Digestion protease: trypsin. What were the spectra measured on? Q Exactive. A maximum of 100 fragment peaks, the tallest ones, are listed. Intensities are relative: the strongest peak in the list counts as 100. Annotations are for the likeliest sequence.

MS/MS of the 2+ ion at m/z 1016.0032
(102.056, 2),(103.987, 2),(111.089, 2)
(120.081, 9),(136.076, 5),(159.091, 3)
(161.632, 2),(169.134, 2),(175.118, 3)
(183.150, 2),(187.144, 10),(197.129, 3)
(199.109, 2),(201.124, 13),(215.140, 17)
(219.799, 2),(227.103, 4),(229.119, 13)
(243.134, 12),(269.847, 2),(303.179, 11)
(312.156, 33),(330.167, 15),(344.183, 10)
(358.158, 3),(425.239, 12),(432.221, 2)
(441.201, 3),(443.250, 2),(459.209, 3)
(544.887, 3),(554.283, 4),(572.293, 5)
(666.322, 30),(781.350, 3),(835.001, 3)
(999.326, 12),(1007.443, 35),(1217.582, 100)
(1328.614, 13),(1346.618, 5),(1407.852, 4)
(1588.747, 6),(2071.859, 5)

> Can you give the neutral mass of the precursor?
The expression (m/z − 1.00728) × 2 evaluates to 2029.992 Da.

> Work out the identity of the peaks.
y(1) +R 175.118; y(3) +AG 303.179; y(4) +E 432.221; y(6) +SF 666.322; y(7) +D 781.350; y(9) +PE 1007.443; y(11) +PI 1217.582; y(12) +E 1346.618; y(14) +EL 1588.747; b(2) +DI 229.119; b(3) +T 330.167; b(4) +I 443.250; b(5) +E 572.293; y(12)-H2O 1328.614; b(3)-H2O 312.156; b(4)-H2O 425.239; b(5)-H2O 554.283; a(2) 201.124; internal-IT-CO 187.144; internal-IT-H2O 197.129; internal-EP-CO 199.109; internal-IT 215.140; internal-EP 227.103; internal-IE 243.134; internal-TIE 344.183; immonium E 102.056; immonium F 120.081

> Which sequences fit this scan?
DITIELEPIPEDSFEAGR
Estimated probability: 99%
Runners-up: nothing close

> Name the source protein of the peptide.
Aldehyde oxidase/xanthine dehydrogenase a/b hammerhead domain-containing protein (HMPREF9195_01688, A0AA87NQ87, Treponema medium), residues 94 to 111.